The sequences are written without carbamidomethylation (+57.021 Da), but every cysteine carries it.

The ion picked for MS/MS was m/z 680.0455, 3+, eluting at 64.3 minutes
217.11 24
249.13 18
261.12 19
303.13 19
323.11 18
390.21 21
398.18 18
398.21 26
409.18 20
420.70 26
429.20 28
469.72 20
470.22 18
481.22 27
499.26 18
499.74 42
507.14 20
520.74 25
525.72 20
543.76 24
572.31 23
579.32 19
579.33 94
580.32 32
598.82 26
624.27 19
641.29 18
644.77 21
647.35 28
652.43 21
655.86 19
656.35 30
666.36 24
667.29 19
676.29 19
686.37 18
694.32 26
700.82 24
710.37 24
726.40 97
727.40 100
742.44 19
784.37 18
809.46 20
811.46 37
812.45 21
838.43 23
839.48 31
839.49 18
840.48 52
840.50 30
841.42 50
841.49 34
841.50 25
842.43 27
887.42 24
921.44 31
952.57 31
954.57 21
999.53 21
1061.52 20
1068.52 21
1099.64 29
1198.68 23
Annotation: y5 579.33, y6 +F 726.40, y7 +I 839.48, y8 +I 952.57, y9 +F 1099.64, y10^2 +P 598.82, y11^2 +N 655.86, y14^2 +PTL 811.46, b7 727.40, b9^2 +NP 469.72, b10^2 +F 543.76, b11 +I 1198.68, b4-H2O 398.21, b7-NH3 710.37, b16-H2O^2 887.42, y5 iso1 580.32
Proposed peptide: SITNPTLNPFIIFGYLVK via the M+1 peak, likely; alternatively SITNPTLN[Deamidated]PFIIFGYLVK, unlikely
Precursor neutral mass: 2037.115 Da (M+1 peak)

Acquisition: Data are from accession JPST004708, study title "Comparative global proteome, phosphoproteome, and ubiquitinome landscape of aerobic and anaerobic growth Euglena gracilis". In terms of species, the sample is from Euglena gracilis. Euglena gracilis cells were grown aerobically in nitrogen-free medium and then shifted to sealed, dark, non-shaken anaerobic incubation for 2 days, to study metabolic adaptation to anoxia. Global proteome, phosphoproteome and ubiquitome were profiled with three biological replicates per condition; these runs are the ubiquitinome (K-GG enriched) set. Sample conditions: strain: NIES-48; material: cells; treatment: aerobic; medium: nitrogen-free modified Cramer-Myers medium pH 3.5; extract: K-epsilon-GG ubiquitin remnant peptide enrichment; method: timsTOF HT, 60 min gradient, DDA. The digest was prepared with trypsin. MS2 resolution: low (0.5 m/z tolerance).